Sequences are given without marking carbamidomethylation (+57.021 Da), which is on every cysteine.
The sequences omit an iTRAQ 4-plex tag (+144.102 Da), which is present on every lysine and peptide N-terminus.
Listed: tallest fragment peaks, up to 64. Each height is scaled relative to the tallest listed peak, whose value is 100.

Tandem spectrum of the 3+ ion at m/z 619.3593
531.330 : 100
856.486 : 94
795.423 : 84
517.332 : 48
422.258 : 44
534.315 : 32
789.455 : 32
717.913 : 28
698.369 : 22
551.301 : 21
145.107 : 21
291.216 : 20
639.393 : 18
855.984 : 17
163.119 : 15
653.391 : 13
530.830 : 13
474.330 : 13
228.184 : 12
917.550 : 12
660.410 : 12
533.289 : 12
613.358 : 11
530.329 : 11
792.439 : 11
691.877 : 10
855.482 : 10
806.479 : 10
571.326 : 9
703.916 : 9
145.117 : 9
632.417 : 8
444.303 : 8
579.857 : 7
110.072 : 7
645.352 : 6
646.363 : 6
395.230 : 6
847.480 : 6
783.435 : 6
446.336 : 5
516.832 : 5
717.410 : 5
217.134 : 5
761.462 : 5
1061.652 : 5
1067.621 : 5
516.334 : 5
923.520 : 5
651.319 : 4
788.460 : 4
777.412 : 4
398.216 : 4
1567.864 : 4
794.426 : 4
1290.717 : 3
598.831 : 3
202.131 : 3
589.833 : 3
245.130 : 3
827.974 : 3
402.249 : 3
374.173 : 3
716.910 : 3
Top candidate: GKWEKPFEMK (prob. 99%)
Mods: only the fixed ones; Elemental formula: C76[13C]12H138N18[15N]4O19S; Calculated mass: 1855.0513 Da; Precursor error: +2.6 ppm; Intensity explained: 63%; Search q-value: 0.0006; From protein: Alpha-1-antiproteinase (SERPINA1, P34955)
Matched peaks:
531.330 : 100 "b5++"
856.486 : 94 "n/a"
795.423 : 84 "y5+"
517.332 : 48 "int KPF"
422.258 : 44 "y2+"
534.315 : 32 "y6++"
789.455 : 32 "b4+"
717.913 : 28 "b8++"
698.369 : 22 "y4+"
551.301 : 21 "y3+"
145.107 : 21 "n/a"
291.216 : 20 "y1+"
639.393 : 18 "n/a"
855.984 : 17 "n/a"
163.119 : 15 "n/a"
653.391 : 13 "b7++"
530.830 : 13 "n/a"
474.330 : 13 "b2+"
228.184 : 12 "n/a"
917.550 : 12 "n/a"
660.410 : 12 "b3+"
533.289 : 12 "y3-H2O+"
613.358 : 11 "prec-H2O+++"
530.329 : 11 "n/a"
792.439 : 11 "n/a"
691.877 : 10 "y8++"
855.482 : 10 "n/a"
806.479 : 10 "n/a"
571.326 : 9 "n/a"
703.916 : 9 "n/a"
145.117 : 9 "n/a"
632.417 : 8 "a3+"
444.303 : 8 "n/a"
579.857 : 7 "b6++"
110.072 : 7 "n/a"
645.352 : 6 "n/a"
646.363 : 6 "n/a"
395.230 : 6 "b4++"
847.480 : 6 "n/a"
783.435 : 6 "b9++"
446.336 : 5 "a2+"
516.832 : 5 "n/a"
717.410 : 5 "n/a"
217.134 : 5 "int PF-CO"
761.462 : 5 "a4+"
1061.652 : 5 "b5+"
1067.621 : 5 "y6+"
516.334 : 5 "n/a"
923.520 : 5 "n/a"
651.319 : 4 "n/a"
788.460 : 4 "n/a"
777.412 : 4 "y5-H2O+"
398.216 : 4 "y5++"
1567.864 : 4 "n/a"
794.426 : 4 "n/a"
1290.717 : 3 "n/a"
598.831 : 3 "y7++"
202.131 : 3 "b1+"
589.833 : 3 "y7-H2O++"
245.130 : 3 "int PF"
827.974 : 3 "y9++"
402.249 : 3 "int EK"
374.173 : 3 "int PFE"
716.910 : 3 "n/a"

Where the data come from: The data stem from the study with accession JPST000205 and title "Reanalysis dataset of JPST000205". Sample source (organism): Homo sapiens. Conditions of this sample: strain: HCT116; material: cells; health: colorectal cancer; itraq mix: metastatic clone (116, 117) vs non-metastatic parent clone (114, 115). Proteins were proteolysed with trypsin. Acquired on LTQ Orbitrap Velos.